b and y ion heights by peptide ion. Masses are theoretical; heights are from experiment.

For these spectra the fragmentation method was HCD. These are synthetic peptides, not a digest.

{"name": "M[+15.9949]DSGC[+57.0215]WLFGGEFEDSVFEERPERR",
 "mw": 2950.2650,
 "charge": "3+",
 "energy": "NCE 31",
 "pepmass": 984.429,
 "MZ": [175.119, 263.070, 331.220, 350.102, 357.212, 407.123, 421.733, 557.315, 567.154, 609.323, 652.839, 710.352, 713.417, 753.233, 842.459, 848.408, 866.317, 912.929, 941.440, 969.951, 1043.485, 1100.027, 1193.067, 1273.082, 1301.593],
 "rel": [0.514, 0.399, 0.094, 0.106, 0.113, 0.057, 0.158, 0.080, 0.162, 0.052, 0.641, 0.175, 0.061, 0.086, 0.099, 0.169, 0.103, 0.069, 0.153, 0.952, 1.000, 0.625, 0.330, 0.073, 0.165],
 "annotation": ["y1", "b2", "y2", "b3", "y5^2", "b4", "y6^2", "y4", "b5", "y9^2", "y10^2", "y11^2", "y5", "b6", "y6", "y13^2", "b7", "y14^2", "y15^2", "y16^2", "y17^2", "y18^2", "y19^2", "y20^2", "y21^2"]}

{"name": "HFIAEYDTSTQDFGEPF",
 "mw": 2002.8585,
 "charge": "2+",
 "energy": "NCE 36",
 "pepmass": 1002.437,
 "MZ": [166.086, 263.139, 285.135, 398.219, 469.256, 598.298, 761.362, 876.389, 977.436, 1064.468, 1293.575, 1408.602],
 "rel": [0.062, 1.000, 0.240, 0.119, 0.088, 0.133, 0.063, 0.101, 0.022, 0.026, 0.024, 0.030],
 "annotation": ["y1", "y2", "b2", "b3", "b4", "b5", "b6", "b7", "b8", "b9", "b11", "b12"]}

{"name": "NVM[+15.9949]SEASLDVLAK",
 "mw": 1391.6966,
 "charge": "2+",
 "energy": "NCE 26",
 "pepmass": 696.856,
 "MZ": [147.113, 214.119, 218.150, 331.234, 361.154, 430.302, 448.186, 545.329, 577.229, 590.300, 639.834, 648.266, 658.413, 745.445, 816.483, 945.525, 963.409, 1032.557, 1179.593],
 "rel": [0.086, 0.398, 0.134, 0.149, 0.392, 0.156, 0.071, 0.116, 0.081, 0.475, 0.176, 0.060, 0.124, 0.387, 0.626, 0.287, 0.025, 1.000, 0.881],
 "annotation": ["y1", "b2", "y2", "y3", "b3", "y4", "b4", "y5", "b5", "y11^2", "y12^2", "b6", "y6", "y7", "y8", "y9", "b9", "y10", "y11"]}

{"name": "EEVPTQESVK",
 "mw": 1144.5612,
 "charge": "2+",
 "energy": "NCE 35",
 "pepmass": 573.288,
 "MZ": [147.113, 246.181, 259.092, 333.213, 358.161, 394.711, 444.245, 462.256, 590.314, 691.362, 788.415, 887.483],
 "rel": [0.057, 0.019, 0.602, 0.080, 0.023, 0.553, 0.042, 0.075, 0.118, 0.244, 1.000, 0.112],
 "annotation": ["y1", "y2", "b2", "y3", "b3", "y7^2", "y8^2", "y4", "y5", "y6", "y7", "y8"]}

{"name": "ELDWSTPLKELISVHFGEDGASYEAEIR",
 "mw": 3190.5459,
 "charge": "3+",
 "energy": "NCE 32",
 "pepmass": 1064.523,
 "MZ": [175.119, 243.134, 288.203, 358.161, 417.246, 488.283, 498.243, 544.240, 617.325, 631.272, 722.323, 732.320, 780.389, 790.852, 840.387, 867.421, 874.965, 883.903, 938.458, 940.445, 942.457, 948.499, 995.479, 1061.508, 1110.506, 1125.556, 1127.555, 1199.594, 1230.624, 1239.549, 1281.148, 1296.570, 1312.678, 1324.664, 1417.703, 1443.639, 1580.698, 1611.863, 1766.798],
 "rel": [0.341, 0.079, 0.452, 0.485, 0.053, 0.321, 0.166, 0.136, 0.120, 0.089, 0.045, 0.090, 0.088, 0.724, 0.147, 0.266, 0.243, 0.167, 0.061, 0.128, 0.078, 0.102, 0.680, 0.089, 0.245, 0.132, 0.083, 0.076, 0.556, 0.183, 0.128, 1.000, 0.088, 0.245, 0.112, 0.887, 0.347, 0.140, 0.144],
 "annotation": ["y1", "b2", "y2", "b3", "y3", "y4", "y9^2", "b4", "y5", "b5", "y13^2", "b6", "y6", "y14^2", "y15^2", "y7", "b15^2", "y16^2", "y8", "y17^2", "b8", "b16^2", "y9", "y19^2", "y10", "y20^2", "b20^2", "b10", "y22^2", "y11", "y23^2", "y12", "b11", "y24^2", "y25^2", "y13", "y14", "b14", "y16"]}

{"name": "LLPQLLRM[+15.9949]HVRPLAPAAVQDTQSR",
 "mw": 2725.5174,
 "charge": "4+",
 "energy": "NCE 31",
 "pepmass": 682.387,
 "MZ": [175.119, 227.175, 246.132, 262.151, 367.675, 390.210, 417.209, 452.728, 491.257, 536.773, 584.687, 606.284, 608.366, 609.363, 632.045, 677.360, 721.392, 734.343, 759.087, 801.773, 828.001, 833.411, 834.124, 871.818, 904.448, 912.045, 947.564, 975.485, 997.098, 1072.538],
 "rel": [0.044, 0.172, 0.013, 0.074, 0.092, 0.055, 0.054, 0.009, 0.281, 0.026, 0.016, 0.574, 0.094, 0.026, 0.059, 0.017, 0.013, 0.763, 0.025, 0.019, 0.124, 0.137, 1.000, 0.016, 0.069, 0.257, 0.646, 0.027, 0.136, 0.015],
 "annotation": ["y1", "b2", "y4^2", "y2", "y6^2", "y3", "y7^2", "y8^2", "y4", "y10^2", "b15^3", "y5", "b16^3", "b10^2", "b17^3", "y13^2", "y19^3", "y6", "y20^3", "y21^3", "b14^2", "y7", "y22^3", "y23^3", "y8", "b16^2", "b17^2", "y9", "b18^2", "y10"]}

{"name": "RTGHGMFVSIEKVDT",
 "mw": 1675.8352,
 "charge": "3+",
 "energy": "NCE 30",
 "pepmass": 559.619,
 "MZ": [120.066, 158.092, 226.622, 235.092, 255.133, 315.178, 320.653, 352.695, 394.187, 396.211, 443.721, 445.745, 452.236, 462.256, 487.237, 509.258, 519.279, 543.779, 591.298, 608.301, 613.310, 640.298, 672.348, 704.383, 721.882, 779.396, 787.367, 791.415, 886.435, 890.483, 973.467, 1037.551, 1086.551, 1215.594],
 "rel": [0.195, 0.004, 0.157, 0.076, 0.658, 0.027, 0.735, 0.023, 1.000, 0.009, 0.245, 0.013, 0.110, 0.133, 0.189, 0.222, 0.006, 0.022, 0.183, 0.084, 0.017, 0.304, 0.146, 0.095, 0.037, 0.038, 0.207, 0.337, 0.070, 0.095, 0.030, 0.053, 0.018, 0.020],
 "annotation": ["y1", "b3^2", "b4^2", "y2", "b5^2", "b3", "b6^2", "y6^2", "b7^2", "y7^2", "b8^2", "y8^2", "b4", "y4", "b9^2", "b5", "y9^2", "b10^2", "y5", "b11^2", "y11^2", "b6", "b12^2", "y6", "b13^2", "b14^2", "b7", "y7", "b8", "y8", "b9", "y9", "b10", "b11"]}

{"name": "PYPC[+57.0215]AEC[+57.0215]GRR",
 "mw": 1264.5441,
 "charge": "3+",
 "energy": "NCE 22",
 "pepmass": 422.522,
 "MZ": [175.119, 261.123, 274.640, 374.680, 454.695, 503.221, 518.207, 546.224, 548.272, 584.753, 748.352],
 "rel": [0.005, 0.093, 0.006, 0.003, 0.014, 1.000, 0.001, 0.001, 0.002, 0.092, 0.001],
 "annotation": ["y1", "b2", "y4^2", "y6^2", "y7^2", "y8^2", "b4", "b9^2", "y4", "y9^2", "y6"]}

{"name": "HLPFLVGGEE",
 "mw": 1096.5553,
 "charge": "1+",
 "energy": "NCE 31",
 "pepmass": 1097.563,
 "MZ": [251.150, 490.214, 495.271, 603.298, 608.355, 707.424, 764.445, 821.467, 847.420, 950.509, 960.504],
 "rel": [0.225, 0.102, 0.063, 0.057, 0.174, 0.349, 0.068, 0.055, 1.000, 0.177, 0.095],
 "annotation": ["b2", "y5", "b4", "y6", "b5", "b6", "b7", "b8", "y8", "b9", "y9"]}

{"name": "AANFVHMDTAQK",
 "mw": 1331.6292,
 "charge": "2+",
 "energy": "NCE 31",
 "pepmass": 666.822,
 "MZ": [143.081, 147.113, 257.124, 275.171, 346.208, 404.193, 415.695, 447.256, 465.229, 503.261, 529.740, 538.763, 562.283, 595.785, 640.320, 693.324, 771.361, 830.383, 886.388, 929.451, 987.435, 1058.472, 1076.519],
 "rel": [0.349, 0.581, 1.000, 0.175, 0.127, 0.619, 0.182, 0.399, 0.034, 0.129, 0.020, 0.044, 0.307, 0.075, 0.203, 0.467, 0.089, 0.901, 0.106, 0.261, 0.063, 0.085, 0.124],
 "annotation": ["b2", "y1", "b3", "y2", "y3", "b4", "y7^2", "y4", "y8^2", "b5", "b10^2", "y9^2", "y5", "y10^2", "b6", "y6", "b7", "y7", "b8", "y8", "b9", "b10", "y9"]}

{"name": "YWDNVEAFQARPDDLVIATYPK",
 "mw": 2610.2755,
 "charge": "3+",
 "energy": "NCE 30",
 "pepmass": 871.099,
 "MZ": [147.113, 244.166, 350.150, 407.229, 465.177, 508.277, 579.220, 579.314, 678.288, 692.398, 694.383, 729.901, 793.930, 867.465, 902.983, 904.550, 967.505, 1017.039, 1074.060, 1131.574, 1224.613, 1231.657],
 "rel": [0.068, 0.667, 0.411, 0.153, 0.160, 0.084, 0.097, 0.061, 0.120, 0.057, 0.043, 0.124, 0.096, 0.219, 0.315, 0.075, 0.813, 0.151, 0.251, 1.000, 0.107, 0.043],
 "annotation": ["y1", "y2", "b2", "y3", "b3", "y4", "b4", "y5", "b5", "y6", "y12^2", "y13^2", "y14^2", "y15^2", "y16^2", "y8", "y17^2", "y18^2", "y19^2", "y20^2", "y21^2", "y11"]}

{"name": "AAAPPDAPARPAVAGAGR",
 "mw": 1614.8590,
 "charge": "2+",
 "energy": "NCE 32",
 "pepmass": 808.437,
 "MZ": [143.081, 175.119, 214.119, 431.236, 511.796, 547.315, 594.288, 698.394, 701.881, 737.400, 918.479, 1441.755],
 "rel": [0.033, 0.064, 0.020, 0.016, 0.055, 1.000, 0.023, 0.074, 0.227, 0.044, 0.027, 0.023],
 "annotation": ["b2", "y1", "b3", "y5", "y11^2", "y12^2", "b7", "y8", "y15^2", "y16^2", "b10", "b17"]}